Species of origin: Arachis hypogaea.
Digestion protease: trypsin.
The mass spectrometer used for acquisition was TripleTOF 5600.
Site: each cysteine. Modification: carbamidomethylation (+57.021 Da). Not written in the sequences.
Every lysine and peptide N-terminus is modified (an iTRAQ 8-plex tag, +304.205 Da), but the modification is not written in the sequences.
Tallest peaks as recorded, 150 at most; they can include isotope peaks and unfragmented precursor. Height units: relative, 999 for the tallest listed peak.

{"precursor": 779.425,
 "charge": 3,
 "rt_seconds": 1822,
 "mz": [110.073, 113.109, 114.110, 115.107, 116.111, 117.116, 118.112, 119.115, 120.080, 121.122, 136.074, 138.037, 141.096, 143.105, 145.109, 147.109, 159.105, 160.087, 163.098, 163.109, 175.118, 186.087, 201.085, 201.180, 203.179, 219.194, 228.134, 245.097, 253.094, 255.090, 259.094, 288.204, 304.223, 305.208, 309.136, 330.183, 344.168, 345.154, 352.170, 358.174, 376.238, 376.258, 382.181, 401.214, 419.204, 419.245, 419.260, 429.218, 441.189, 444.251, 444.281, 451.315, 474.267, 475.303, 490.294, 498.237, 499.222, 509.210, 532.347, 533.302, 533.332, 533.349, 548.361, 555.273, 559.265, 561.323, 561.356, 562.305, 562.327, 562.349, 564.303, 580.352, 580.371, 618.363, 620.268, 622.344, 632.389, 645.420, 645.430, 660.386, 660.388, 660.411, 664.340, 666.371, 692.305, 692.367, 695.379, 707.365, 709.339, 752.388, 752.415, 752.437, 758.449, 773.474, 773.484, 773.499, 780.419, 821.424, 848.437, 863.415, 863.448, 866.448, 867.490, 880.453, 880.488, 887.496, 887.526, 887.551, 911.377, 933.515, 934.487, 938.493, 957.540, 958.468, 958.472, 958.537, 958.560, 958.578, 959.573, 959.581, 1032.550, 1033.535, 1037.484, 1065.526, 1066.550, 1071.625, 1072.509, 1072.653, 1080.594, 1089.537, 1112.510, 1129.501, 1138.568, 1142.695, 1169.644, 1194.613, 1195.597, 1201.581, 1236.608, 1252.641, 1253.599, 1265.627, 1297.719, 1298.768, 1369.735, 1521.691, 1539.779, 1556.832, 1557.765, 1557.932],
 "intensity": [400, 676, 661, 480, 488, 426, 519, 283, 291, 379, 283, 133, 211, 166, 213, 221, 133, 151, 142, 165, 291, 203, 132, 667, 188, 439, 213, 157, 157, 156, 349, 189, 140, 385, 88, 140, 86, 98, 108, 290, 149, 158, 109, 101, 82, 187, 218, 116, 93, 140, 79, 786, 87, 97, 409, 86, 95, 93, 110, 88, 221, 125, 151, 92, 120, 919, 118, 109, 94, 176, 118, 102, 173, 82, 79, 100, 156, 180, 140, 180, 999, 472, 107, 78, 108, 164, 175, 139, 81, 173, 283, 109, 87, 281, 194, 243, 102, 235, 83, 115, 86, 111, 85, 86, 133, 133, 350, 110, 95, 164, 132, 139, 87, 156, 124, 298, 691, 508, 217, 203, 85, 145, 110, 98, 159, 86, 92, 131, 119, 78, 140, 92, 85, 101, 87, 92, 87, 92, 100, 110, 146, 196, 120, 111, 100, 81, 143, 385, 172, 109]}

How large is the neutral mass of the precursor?
Neutral mass: 2335.253 Da; formula: (m/z − 1.00728) × 3.

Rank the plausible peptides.
ANAVLNALAEGQQGDEK
Assignment confidence: 99%

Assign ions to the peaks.
* 113.11 = reporter
* 114.11 = reporter
* 115.11 = reporter
* 116.11 = reporter
* 117.12 = reporter
* 118.11 = reporter
* 119.12 = reporter
* 121.12 = reporter
* 451.32 = y1
* 490.29 = b2
* 533.33 = a3
* 561.32 = b3
* 562.33 = b3 isotope
* 562.35 = y2-H2O
* 580.35 = y2
* 660.39 = b4
* 695.38 = y3
* 752.42 = y4
* 773.48 = b5
* 863.45 = y5-NH3
* 880.45 = y5
* 887.53 = b6
* 958.56 = b7
* 1065.53 = y7
* 1071.63 = b8
* 1142.70 = b9
* 1265.63 = y9

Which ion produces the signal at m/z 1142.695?
m/z 1142.695 is b9: the first 9 residues (ANAVLNALA), charge 1+.

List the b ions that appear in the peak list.
b2, b3, b4, b5, b6, b7, b8 and b9.